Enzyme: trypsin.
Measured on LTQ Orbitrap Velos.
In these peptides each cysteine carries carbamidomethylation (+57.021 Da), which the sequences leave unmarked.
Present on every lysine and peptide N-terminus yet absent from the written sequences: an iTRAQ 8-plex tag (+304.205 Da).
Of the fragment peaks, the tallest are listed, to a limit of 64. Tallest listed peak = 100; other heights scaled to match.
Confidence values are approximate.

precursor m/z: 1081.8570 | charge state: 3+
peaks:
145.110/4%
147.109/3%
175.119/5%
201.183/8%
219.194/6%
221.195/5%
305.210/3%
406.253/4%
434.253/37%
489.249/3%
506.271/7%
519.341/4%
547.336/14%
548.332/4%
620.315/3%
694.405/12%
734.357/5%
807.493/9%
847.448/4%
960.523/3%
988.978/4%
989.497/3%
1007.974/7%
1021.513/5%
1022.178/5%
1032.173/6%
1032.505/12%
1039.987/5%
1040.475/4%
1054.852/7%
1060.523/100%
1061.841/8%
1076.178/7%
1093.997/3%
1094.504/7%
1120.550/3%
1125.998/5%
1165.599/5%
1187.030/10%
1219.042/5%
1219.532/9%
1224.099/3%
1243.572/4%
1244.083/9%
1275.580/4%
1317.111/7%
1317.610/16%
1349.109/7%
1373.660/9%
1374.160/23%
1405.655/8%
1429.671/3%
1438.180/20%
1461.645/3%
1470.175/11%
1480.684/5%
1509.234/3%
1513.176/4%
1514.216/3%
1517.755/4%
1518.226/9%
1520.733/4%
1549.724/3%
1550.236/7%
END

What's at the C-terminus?
R = arginine.

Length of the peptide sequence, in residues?
Its length is 24 residues.

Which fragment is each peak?
175.119 -> y1+ +R, 506.271 -> y4+ +PFS, 620.315 -> y5+ +N, 734.357 -> y6+ +N, 847.448 -> y7+ +L, 960.523 -> y8+ +L, 1120.550 -> y9+ +C, 1039.987 -> y16++, 1125.998 -> y18++ +GD, 1219.042 -> y20++ +GE, 1275.580 -> y21++ +I, 1349.109 -> y22++ +F, 1405.655 -> y23++ +I, 434.253 -> b1+ +E, 547.336 -> b2+ +I, 694.405 -> b3+ +F, 807.493 -> b4+ +I, 1165.599 -> b8+, 988.978 -> b14++, 489.249 -> y4-NH3+, 1007.974 -> y16-CH4SO++, 1093.997 -> y18-CH4SO++, 1187.030 -> y20-CH4SO++, 1243.572 -> y21-CH4SO++, 1317.111 -> y22-CH4SO++, 1373.660 -> y23-CH4SO++, 406.253 -> a1+, 519.341 -> a2+, 1060.523 -> precursor-CH4SO+++, 1076.178 -> precursor-NH3+++, 305.210 -> tag ion, 1094.504 -> y18-CH4SO++ M+1, 1244.083 -> y21-CH4SO++ M+1, 1317.610 -> y22-CH4SO++ M+1, 1374.160 -> y23-CH4SO++ M+1

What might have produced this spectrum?
EIFIGEGDRYNYSQM[+15.9949]CLLNNPFSR [99%]

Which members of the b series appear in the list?
b1, b2, b3, b4, b8 and b14.

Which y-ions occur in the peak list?
y1, y4, y5, y6, y7, y8, y9, y16, y18, y20, y21, y22 and y23.

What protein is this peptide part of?
Uncharacterized protein (PTTT1_LOCUS16655, A0A8J9X2E5), residues 6 to 29.